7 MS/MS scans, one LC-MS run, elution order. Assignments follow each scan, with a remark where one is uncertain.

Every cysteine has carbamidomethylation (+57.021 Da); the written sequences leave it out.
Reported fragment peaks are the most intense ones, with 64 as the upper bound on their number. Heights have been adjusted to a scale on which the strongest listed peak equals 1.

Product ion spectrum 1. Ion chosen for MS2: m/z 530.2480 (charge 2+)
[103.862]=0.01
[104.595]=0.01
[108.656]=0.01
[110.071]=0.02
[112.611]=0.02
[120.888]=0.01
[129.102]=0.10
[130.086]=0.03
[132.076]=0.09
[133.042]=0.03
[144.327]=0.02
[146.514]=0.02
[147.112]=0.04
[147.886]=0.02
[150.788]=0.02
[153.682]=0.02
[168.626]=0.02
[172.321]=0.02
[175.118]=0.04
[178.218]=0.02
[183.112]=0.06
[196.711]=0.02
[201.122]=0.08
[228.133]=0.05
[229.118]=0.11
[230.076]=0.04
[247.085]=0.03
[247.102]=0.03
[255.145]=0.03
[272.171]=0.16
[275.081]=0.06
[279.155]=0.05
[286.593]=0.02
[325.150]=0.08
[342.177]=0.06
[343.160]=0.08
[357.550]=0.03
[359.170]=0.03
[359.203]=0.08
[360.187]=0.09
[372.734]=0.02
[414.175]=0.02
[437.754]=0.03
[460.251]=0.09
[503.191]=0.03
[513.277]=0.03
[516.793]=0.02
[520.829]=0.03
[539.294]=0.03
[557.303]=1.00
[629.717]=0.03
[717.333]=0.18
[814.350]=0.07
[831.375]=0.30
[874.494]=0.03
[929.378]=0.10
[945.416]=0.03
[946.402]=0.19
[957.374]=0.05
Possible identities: none found
Observed mass: 1058.481 Da
Seems to contain ions of: LNNCPTSPR/2 at m/z 529.75, with y1 175.118, b2 228.133, y2 272.171, b3 342.177, y3 359.203, y4 460.251, y5 557.303, y6 717.333, y7 831.375, y8 945.416

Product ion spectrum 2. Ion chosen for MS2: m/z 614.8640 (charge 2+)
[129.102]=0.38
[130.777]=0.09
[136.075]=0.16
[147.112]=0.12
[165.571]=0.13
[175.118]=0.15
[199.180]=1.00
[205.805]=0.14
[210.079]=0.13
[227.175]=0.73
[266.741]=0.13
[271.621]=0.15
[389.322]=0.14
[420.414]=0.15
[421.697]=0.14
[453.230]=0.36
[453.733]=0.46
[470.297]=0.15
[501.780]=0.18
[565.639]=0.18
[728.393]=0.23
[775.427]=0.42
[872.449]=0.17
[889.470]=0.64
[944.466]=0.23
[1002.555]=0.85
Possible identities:
* ILLNSDGKIQK	0.85
Calculated monoisotopic mass: 1227.7187 Da | Species: Flavobacterium johnsoniae | Observed mass: 1227.713 Da
Matched peaks:
ion	m/z
a2	199.180
y9	1002.555
b2	227.175
y8	889.470
y7	775.427
y1-H2O	129.102
y9++	501.780
y8-NH3	872.449
y1	147.112

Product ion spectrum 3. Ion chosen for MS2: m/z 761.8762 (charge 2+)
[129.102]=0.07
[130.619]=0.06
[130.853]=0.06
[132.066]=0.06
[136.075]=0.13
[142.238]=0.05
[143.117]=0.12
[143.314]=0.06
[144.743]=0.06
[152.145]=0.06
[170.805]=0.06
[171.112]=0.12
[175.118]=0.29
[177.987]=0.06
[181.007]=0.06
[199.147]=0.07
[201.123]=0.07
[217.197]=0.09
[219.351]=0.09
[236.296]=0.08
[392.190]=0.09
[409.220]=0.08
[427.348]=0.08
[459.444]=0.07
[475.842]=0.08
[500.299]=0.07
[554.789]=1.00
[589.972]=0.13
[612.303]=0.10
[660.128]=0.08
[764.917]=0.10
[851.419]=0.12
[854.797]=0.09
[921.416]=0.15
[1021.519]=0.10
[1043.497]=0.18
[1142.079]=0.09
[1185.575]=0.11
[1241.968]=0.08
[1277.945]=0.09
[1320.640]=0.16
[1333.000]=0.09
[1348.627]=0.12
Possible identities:
* AVEDTREIEAAYR	0.99
Calculated monoisotopic mass: 1521.7423 Da | Species: Flavobacterium johnsoniae | Observed mass: 1521.738 Da
Matched peaks:
ion	m/z
y9++	554.789
y1	175.118
b9	1043.497
a12	1320.640
immonium Y	136.075
b12	1348.627
b2	171.112
y7	851.419
a2	143.117
b11	1185.575
y10++	612.303
y3-NH3	392.190
y3	409.220

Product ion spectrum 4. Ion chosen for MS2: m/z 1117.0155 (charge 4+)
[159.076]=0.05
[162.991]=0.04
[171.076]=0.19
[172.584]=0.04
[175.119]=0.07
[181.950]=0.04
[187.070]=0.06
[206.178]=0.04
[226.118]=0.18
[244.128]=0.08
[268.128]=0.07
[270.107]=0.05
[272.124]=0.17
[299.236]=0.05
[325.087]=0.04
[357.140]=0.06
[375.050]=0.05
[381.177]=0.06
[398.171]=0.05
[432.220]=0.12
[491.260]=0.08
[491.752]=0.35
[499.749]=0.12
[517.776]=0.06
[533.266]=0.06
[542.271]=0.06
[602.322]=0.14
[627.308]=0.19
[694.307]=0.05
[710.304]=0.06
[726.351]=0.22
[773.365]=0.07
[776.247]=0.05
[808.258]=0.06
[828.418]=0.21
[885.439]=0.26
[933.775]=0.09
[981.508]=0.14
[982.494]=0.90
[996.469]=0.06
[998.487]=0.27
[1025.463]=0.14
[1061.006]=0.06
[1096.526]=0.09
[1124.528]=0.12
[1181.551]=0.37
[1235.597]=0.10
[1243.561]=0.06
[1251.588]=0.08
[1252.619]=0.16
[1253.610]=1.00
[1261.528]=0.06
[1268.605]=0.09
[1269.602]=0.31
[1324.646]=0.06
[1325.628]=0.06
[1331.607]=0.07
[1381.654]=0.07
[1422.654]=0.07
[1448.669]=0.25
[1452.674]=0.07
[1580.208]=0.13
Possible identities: no reliable match
Observed mass: 4464.033 Da

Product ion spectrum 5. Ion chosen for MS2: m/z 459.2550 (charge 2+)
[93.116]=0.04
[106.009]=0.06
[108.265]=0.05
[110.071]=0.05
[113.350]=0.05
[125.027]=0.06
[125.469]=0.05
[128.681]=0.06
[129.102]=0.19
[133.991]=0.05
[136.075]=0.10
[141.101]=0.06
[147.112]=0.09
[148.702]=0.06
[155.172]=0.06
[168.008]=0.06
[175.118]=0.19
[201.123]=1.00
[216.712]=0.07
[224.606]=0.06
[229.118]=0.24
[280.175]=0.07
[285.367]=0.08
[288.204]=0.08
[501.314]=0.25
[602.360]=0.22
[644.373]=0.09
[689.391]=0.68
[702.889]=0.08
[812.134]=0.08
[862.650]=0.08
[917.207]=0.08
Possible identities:
* DLSTGGVIR	0.95
Calculated monoisotopic mass: 916.4978 Da | Species: Flavobacterium johnsoniae | Observed mass: 916.495 Da
Matched peaks:
ion	m/z
a2	201.123
y7	689.391
y5	501.314
b2	229.118
y6	602.360
y1	175.118
y2	288.204

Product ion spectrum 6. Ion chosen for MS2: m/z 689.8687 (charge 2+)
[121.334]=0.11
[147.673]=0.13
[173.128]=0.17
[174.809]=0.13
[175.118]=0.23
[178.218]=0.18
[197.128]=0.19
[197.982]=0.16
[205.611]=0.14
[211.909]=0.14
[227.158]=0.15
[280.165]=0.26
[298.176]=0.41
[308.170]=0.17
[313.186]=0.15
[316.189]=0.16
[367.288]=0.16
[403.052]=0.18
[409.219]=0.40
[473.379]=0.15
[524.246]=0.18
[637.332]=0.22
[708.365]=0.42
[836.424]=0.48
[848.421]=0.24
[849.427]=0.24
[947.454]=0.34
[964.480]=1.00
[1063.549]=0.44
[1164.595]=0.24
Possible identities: unknown
Observed mass: 1377.723 Da

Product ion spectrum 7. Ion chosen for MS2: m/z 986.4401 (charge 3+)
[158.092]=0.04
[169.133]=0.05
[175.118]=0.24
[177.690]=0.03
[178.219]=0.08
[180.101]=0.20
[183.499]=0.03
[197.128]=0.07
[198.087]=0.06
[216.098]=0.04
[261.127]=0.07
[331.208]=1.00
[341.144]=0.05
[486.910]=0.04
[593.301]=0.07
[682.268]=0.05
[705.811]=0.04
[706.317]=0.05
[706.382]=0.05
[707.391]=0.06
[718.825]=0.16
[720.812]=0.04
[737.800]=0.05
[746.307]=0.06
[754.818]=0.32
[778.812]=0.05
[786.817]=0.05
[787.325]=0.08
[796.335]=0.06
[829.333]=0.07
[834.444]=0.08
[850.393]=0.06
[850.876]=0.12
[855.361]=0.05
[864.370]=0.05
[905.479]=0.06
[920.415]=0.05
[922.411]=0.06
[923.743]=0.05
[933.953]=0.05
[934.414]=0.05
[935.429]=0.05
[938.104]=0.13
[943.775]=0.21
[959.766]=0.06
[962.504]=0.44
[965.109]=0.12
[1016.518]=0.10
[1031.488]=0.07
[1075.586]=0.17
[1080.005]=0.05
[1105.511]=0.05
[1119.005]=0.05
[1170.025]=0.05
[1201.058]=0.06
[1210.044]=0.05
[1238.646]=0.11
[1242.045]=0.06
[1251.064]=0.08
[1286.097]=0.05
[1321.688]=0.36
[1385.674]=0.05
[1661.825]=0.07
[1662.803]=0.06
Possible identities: unidentified
Observed mass: 2956.298 Da

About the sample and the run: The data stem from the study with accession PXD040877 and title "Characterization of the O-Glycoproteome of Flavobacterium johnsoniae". Taxonomy: Flavobacterium johnsoniae UW101. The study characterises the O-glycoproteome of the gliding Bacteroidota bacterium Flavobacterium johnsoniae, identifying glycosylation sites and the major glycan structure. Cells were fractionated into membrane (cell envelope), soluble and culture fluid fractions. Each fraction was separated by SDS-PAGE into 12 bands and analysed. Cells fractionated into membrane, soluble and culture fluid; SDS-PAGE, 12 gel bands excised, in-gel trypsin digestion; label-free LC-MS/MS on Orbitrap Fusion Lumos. Recorded for this sample: strain: UW101; extract: SDS-PAGE gel bands, trypsin digest. Proteins were proteolysed with trypsin. Spectra were acquired on Orbitrap Fusion Lumos.